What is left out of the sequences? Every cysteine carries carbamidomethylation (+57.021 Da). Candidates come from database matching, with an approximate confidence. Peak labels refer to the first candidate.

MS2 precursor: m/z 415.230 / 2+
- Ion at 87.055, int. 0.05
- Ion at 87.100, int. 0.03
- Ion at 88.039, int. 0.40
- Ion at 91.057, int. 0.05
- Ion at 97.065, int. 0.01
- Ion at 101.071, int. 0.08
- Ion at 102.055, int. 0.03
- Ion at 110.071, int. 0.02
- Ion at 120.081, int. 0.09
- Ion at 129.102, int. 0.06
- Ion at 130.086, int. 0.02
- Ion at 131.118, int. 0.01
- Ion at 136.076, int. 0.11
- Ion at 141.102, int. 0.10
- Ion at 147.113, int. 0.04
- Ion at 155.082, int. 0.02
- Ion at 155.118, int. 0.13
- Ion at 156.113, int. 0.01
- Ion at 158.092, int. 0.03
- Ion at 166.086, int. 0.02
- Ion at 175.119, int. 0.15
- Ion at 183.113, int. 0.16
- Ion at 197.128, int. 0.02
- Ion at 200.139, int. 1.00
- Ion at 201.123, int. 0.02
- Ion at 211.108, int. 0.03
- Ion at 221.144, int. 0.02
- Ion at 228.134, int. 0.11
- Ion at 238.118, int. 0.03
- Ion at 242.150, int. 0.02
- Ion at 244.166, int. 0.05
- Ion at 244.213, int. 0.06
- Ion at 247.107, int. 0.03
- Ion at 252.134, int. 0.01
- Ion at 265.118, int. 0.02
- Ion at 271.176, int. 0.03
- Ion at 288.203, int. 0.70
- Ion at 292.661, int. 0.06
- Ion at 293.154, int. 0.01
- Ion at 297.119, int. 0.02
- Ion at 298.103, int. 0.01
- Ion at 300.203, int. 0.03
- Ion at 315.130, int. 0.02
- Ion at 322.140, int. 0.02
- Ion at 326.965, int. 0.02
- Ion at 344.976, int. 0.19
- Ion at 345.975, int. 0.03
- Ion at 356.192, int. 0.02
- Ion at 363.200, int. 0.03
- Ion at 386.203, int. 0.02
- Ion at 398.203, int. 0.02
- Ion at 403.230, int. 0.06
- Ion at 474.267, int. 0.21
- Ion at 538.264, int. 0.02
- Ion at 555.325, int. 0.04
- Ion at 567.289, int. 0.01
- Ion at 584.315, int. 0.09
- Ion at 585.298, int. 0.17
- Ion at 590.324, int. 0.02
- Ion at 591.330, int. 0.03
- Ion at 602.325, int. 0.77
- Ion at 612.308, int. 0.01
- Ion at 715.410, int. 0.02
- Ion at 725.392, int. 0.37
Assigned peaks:
175.119  y1
288.203  y2
403.230  y3
474.267  y4
602.325  y5
715.410  y6
228.134  b2
356.192  b3
158.092  y1-NH3
271.176  y2-NH3
386.203  y3-NH3
584.315  y5-H2O
585.298  y5-NH3
292.661  y5-H2O^2+
293.154  y5-NH3^2+
211.108  b2-NH3
87.055  a1
200.139  a2
242.150  int. IQ
315.130  int. QAD
88.039  immonium D
101.071  immonium Q
Sequences that fit:
* NIQADLR	99%
PTMs: none; Elemental formula: C34H60N12O12; Monoisotopic mass: 828.4454 Da; Share of listed intensity explained: 66%; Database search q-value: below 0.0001; Protein: Myosin heavy chain (EHI_110180, C4LU72); Position in protein: 1381-1387; Residues the ladder does not order: none

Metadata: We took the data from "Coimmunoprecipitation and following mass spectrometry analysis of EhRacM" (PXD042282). The sample comes from Entamoeba histolytica HM-1:IMSS. Recorded for this sample: strain: HM-1:IMSS; material: trophozoites; genotype: empty vector (pEhEx-HA mock); treatment: DSP crosslinking; medium: BIS medium; extract: anti-HA co-immunoprecipitation eluate. Protease used: trypsin. Data were collected on Orbitrap Fusion Lumos.